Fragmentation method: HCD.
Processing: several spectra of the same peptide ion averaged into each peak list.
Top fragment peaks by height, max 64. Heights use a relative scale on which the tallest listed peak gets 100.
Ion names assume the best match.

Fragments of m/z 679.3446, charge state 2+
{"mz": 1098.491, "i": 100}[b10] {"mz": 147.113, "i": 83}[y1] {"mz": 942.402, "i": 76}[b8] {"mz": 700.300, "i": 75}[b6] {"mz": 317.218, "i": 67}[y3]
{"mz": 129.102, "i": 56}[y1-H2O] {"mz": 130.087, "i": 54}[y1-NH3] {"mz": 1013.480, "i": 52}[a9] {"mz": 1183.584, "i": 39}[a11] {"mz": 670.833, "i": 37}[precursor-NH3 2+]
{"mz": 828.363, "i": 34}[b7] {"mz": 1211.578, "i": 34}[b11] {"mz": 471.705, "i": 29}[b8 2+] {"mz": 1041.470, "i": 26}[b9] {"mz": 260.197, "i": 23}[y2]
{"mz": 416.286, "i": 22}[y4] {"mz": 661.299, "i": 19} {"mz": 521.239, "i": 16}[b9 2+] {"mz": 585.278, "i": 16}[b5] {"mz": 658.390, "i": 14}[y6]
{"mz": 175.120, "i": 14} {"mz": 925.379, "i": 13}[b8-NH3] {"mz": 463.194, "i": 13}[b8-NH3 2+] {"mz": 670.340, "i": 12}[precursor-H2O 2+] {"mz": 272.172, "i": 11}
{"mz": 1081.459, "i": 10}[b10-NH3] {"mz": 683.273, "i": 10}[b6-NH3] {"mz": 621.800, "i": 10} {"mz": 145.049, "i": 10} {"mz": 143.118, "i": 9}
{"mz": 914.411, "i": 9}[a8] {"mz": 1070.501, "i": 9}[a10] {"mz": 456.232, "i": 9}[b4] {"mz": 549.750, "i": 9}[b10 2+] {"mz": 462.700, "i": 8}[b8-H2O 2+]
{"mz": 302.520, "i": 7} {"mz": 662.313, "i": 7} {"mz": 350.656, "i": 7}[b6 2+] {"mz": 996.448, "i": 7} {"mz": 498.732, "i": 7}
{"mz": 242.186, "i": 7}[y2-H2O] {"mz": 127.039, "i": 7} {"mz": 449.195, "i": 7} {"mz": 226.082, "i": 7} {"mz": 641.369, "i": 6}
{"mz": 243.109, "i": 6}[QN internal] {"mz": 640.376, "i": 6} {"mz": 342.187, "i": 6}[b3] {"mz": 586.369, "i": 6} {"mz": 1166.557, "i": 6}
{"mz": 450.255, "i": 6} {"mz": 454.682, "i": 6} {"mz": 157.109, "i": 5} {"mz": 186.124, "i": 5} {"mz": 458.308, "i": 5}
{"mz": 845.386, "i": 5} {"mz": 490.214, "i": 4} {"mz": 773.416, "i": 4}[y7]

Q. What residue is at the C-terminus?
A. Residue: lysine (K).

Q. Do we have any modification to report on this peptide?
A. The answer is no.

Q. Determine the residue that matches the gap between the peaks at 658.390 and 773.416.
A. It works out to 115.026, which fits aspartate (D) (residue mass 115.027).

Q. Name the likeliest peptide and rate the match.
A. {"RGQNEDQNVGIK": "99%"}

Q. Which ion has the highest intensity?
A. m/z 1098.491 is due to b10, that is, the first 10 residues (RGQNEDQNVG), charge 1+.